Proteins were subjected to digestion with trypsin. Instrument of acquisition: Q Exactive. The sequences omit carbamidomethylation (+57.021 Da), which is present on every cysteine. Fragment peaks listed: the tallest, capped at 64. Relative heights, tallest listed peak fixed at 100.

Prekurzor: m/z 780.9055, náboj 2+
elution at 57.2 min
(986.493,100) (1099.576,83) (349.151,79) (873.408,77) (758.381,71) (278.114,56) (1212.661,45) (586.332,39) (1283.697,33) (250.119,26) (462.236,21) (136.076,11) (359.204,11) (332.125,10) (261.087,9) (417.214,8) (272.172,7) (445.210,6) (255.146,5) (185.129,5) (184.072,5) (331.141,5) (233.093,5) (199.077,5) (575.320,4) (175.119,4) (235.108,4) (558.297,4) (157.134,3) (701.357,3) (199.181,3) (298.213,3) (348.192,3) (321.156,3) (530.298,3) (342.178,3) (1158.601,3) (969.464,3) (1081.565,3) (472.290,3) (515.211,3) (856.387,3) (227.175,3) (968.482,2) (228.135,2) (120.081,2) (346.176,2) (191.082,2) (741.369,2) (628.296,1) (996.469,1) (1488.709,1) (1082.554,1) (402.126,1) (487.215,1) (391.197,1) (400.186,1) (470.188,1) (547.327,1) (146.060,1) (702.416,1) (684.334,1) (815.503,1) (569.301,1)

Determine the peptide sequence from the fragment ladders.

The uncharged mass of the precursor at m/z 780.9055 (2+) is 1559.796 Da.

For the y series, read from the C-terminus and start from water plus a proton (19.018):
y1 175.119: +156.101 = R
y2 272.172: +97.053 = P
y3 359.204: +87.032 = S
y4 472.290: +113.086 = L/I
y5 586.332: +114.042 = N
y6 701.357: +115.025 = D
y7 758.381: +57.024 = G
y8 873.408: +115.027 = D
y9 986.493: +113.085 = L/I
y10 1099.576: +113.083 = L/I
y11 1212.661: +113.085 = L/I
y12 1283.697: +71.036 = A
What remains between the final y ion and the whole peptide (MH+)? 277.11 = a gap, perhaps N + Y

b series (read from the N-terminus; start 1.007, a proton):
b2 278.114: +277.107 = a gap, perhaps N + Y
b3 349.151: +71.037 = A
b4 462.236: +113.085 = L/I
b5 575.320: +113.084 = L/I

Reading, N- to C-terminus: (277.107 Da)ALLLDGDNLSPR (unresolved stretches are given as masses). I and L are not distinguished.

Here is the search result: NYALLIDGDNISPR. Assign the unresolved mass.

277.107 = NY (calculated 277.106)
Its calculated mass is 1559.794 Da, and the precursor gives 1559.796.

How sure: 0.99
Annotated peaks: 136.076 immonium Y, 157.134 internal AL-CO, 175.119 y1+, 185.129 internal AL, 199.181 internal LL-CO, 227.175 internal LL, 228.135 internal NI, 235.108 internal YA, 250.119 a2+, 255.146 y2-NH3+, 261.087 b2-NH3+, 272.172 y2+, 278.114 b2+, 298.213 internal ALL, 321.156 a3+, 331.141 b3-H2O+, 332.125 b3-NH3+, 342.178 y3-NH3+, 348.192 internal YAL, 349.151 b3+, 359.204 y3+, 400.186 internal GDNI, 402.126 internal DGDN, 445.210 b4-NH3+, 462.236 b4+, 472.290 y4+, 547.327 a5+, 558.297 b5-NH3+, 569.301 y5-NH3+, 575.320 b5+, 586.332 y5+, 684.334 y6-NH3+, 701.357 y6+, 758.381 y7+, 856.387 y8-NH3+, 873.408 y8+, 968.482 y9-H2O+, 969.464 y9-NH3+, 986.493 y9+, 1081.565 y10-H2O+, 1082.554 y10-NH3+, 1099.576 y10+, 1212.661 y11+, 1283.697 y12+